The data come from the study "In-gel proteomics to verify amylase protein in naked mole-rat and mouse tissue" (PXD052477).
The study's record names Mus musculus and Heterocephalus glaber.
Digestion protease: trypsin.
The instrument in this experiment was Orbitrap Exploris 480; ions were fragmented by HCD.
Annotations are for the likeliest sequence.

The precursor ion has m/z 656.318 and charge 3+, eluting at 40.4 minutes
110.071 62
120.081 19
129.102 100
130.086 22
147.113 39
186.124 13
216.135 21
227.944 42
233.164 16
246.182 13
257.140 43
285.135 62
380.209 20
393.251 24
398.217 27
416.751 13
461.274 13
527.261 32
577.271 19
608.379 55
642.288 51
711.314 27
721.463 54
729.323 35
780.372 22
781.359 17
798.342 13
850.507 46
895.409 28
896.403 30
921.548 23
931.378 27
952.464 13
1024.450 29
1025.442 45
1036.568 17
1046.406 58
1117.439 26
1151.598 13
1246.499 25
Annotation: 147.113 [y1+] | 246.182 [y2+] | 393.251 [y3+] | 608.379 [y5+] | 721.463 [y6+] | 850.507 [y7+] | 921.548 [y8+] | 461.274 [y8++] | 1036.568 [y9+] | 1151.598 [y10+] | 285.135 [b2+] | 398.217 [b3+] | 527.261 [b4+] | 642.288 [b5+] | 729.323 [b6+] | 931.378 [b8+] | 1046.406 [b9+] | 1117.439 [b10+] | 1246.499 [b11+] | 129.102 [y1-H2O+] | 130.086 [y1-NH3+] | 416.751 [y7-H2O++] | 380.209 [b3-H2O+] | 711.314 [b6-H2O+] | 798.342 [b7-H2O+] | 257.140 [a2+] | 216.135 [internal-SK] | 110.071 [H immonium] | 120.081 [F immonium]
Assignment: HFLEDSSDDAELSKFVK
Reliability: 99%
Modified residues: none | Explained intensity: 78% | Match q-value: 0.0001